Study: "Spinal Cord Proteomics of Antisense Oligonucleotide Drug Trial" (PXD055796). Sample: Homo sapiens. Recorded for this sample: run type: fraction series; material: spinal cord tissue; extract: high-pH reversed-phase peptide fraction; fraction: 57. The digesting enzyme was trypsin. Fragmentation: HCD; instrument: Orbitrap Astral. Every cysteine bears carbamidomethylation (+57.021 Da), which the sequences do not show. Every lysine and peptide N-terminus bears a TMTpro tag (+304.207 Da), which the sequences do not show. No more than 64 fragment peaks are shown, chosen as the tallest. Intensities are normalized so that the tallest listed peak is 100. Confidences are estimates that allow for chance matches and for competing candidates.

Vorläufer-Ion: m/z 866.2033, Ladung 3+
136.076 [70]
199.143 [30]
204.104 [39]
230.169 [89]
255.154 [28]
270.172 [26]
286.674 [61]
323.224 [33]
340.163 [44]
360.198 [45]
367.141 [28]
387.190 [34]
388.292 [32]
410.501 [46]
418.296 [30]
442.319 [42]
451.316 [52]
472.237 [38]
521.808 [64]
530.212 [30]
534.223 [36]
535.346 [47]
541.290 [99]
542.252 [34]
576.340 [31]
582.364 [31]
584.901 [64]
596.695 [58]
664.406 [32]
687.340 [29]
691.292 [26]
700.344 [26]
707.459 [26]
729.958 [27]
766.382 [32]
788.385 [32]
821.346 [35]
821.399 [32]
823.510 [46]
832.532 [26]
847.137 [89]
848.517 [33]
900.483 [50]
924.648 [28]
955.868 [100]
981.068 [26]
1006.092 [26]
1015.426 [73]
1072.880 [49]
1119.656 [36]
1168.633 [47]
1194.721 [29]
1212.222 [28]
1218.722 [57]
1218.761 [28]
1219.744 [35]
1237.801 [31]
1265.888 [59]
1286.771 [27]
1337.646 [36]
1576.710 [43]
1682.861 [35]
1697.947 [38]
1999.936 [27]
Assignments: 451.316 (y1 +K), 442.319 (y2++ +K), 535.346 (y4++ +AD), 664.406 (b6++)
Proposed sequence: KAVIFCLSADKK
How sure: highly likely, 90%
PTMs: only the fixed ones
Chemical formula: C94[13C]28H206N20[15N]8O29S
Matched intensity: 7%
Cleavages seen: 4 of 11
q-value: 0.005
Observed mass: 2595.588 Da
Residues whose order the peaks leave open: K1-C6, L7-S8, A9-D10